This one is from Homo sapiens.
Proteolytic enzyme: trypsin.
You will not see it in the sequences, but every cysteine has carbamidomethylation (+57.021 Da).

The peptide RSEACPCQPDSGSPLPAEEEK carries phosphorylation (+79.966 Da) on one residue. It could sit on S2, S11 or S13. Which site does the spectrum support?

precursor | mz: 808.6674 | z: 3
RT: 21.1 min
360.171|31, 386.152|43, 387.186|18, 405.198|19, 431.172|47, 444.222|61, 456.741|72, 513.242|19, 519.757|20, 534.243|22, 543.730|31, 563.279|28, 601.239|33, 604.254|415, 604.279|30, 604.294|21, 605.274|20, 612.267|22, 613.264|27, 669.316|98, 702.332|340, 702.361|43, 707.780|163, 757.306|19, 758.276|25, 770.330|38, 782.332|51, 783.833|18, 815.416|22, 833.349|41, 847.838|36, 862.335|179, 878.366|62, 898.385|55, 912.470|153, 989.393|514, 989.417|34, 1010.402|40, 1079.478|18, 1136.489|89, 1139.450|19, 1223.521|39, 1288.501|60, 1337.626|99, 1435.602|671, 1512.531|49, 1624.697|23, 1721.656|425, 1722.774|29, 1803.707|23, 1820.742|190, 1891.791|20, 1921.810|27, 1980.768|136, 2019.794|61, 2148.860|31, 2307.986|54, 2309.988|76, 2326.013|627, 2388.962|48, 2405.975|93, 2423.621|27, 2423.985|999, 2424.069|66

The modification sits at S13, so the peptide is RSEACPCQPDSGS(ph)PLPAEEEK. The ion evidence from y9 at 1079.478, y10 at 1136.489 and b11 at 1288.501 matches a modified S13 and not a modification on S11. Putting the modification on S13 matches b5 at 604.254, b8 at 989.393 and y13 at 1435.602; putting it on S2 does not.

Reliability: 99%
Annotated peaks: y3 at 405.198; y4 at 534.243; y5 at 605.274; y6 at 702.332; y7 at 815.416; y8 at 912.470; y8(2+) at 456.741; y9 at 1079.478; y10 at 1136.489; y11 at 1223.521; y11(2+) at 612.267; y13 at 1435.602; y14(2+) at 782.332; y16 at 1820.742; y17 at 1980.768; b4 at 444.222; b5 at 604.254; b7(2+) at 431.172; b8 at 989.393; b9(2+) at 543.730; b10(2+) at 601.239; b11 at 1288.501; b13 at 1512.531; b18 at 2019.794; b18(2+) at 1010.402; b19 at 2148.860; b20(2+) at 1139.450; y3-18 at 387.186; y10-98(2+) at 519.757; y11-98(2+) at 563.279; y13-98 at 1337.626; y13-98(2+) at 669.316; y16-98 at 1722.774; y16-17 at 1803.707; b13-98(2+) at 707.780; b15-98 at 1624.697; b18-98 at 1921.810; precursor at 2423.985; internal PCQ at 386.152